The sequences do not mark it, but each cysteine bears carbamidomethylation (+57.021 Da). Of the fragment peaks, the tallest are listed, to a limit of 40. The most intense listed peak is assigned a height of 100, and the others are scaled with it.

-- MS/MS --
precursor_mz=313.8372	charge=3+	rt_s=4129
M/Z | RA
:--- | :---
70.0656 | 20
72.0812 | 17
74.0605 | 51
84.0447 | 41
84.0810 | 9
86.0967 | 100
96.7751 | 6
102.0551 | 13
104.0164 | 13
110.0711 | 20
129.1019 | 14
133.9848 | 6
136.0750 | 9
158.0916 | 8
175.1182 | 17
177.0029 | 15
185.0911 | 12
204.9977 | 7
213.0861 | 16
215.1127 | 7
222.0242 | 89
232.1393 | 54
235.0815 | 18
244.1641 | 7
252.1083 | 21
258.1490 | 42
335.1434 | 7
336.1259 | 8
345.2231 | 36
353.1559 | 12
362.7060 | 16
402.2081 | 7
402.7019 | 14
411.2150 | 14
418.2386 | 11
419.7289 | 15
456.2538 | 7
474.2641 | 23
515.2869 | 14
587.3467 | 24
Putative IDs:
* TNHLEIGR (99%)
Formula: C39H66N14O13
Precursor mass error: -3.8 ppm
Backbone bonds with an ion: 7 of 7
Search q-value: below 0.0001
Residues whose order the peaks leave open: none
Peak assignments:
- 175.1182: y1
- 232.1393: y2
- 345.2231: y3
- 474.2641: y4
- 587.3467: y5
- 362.7060: y6++
- 419.7289: y7++
- 353.1559: b3
- 158.0916: y1-NH3
- 215.1127: y2-NH3
- 456.2538: y4-H2O
- 411.2150: y7-NH3++
- 335.1434: b3-H2O
- 336.1259: b3-NH3
- 74.0605: a1
- 252.1083: internal NH
- 84.0447: imm E-H2O
- 86.0967: imm L/I
- 102.0551: imm E
- 110.0711: imm H

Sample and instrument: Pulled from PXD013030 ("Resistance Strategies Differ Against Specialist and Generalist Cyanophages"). Sample conditions: organism: Synechococcus; treatment: cyanophage infection. Digested with trypsin. MS2 spectra: HCD, acquired on Q Exactive.